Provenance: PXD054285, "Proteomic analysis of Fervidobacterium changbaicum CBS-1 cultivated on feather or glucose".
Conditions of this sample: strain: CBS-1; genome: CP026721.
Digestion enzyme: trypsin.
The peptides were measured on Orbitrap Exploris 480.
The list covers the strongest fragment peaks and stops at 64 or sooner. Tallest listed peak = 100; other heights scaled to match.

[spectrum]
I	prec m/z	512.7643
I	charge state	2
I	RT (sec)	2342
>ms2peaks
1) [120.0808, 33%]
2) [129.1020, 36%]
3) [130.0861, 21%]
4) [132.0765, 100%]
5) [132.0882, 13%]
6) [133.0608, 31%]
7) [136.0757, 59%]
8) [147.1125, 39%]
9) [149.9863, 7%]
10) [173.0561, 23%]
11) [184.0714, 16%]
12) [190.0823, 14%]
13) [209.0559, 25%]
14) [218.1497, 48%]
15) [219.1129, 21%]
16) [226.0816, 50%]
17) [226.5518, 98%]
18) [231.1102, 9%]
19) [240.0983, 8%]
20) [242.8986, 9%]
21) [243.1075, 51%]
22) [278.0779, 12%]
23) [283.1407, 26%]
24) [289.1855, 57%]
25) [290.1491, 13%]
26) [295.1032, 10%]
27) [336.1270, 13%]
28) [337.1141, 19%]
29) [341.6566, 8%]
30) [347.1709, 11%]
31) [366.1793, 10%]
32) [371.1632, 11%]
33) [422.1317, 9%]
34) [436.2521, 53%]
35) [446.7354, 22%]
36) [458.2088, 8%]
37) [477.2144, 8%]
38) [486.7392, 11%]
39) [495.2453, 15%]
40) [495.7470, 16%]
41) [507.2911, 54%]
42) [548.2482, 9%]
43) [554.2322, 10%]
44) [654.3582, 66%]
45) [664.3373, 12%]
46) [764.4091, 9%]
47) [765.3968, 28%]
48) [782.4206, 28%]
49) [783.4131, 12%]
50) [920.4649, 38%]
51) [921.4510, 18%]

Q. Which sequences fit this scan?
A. NQQFAFAAK - 99%

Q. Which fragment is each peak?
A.
| m/z | ion |
|---|---|
| 147.1125 | y1 |
| 218.1497 | y2 |
| 289.1855 | y3 |
| 436.2521 | y4 |
| 507.2911 | y5 |
| 654.3582 | y6 |
| 782.4206 | y7 |
| 243.1075 | b2 |
| 371.1632 | b3 |
| 129.1020 | y1-H2O |
| 130.0861 | y1-NH3 |
| 765.3968 | y7-NH3 |
| 226.0816 | b2-NH3 |
| 219.1129 | int. FA |
| 290.1491 | int. AFA |
| 347.1709 | int. QFA |
| 366.1793 | int. FAF |
| 120.0808 | Imm-F |

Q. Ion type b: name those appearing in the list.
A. b2 and b3.

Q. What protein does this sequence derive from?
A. Branched-chain amino acid ABC transporter substrate-binding protein (CBS1_05025, A0ABX5QS27), residues 357 to 365.

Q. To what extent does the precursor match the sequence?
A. From the calculated m/z, 512.7642, an error of +0.3 ppm follows.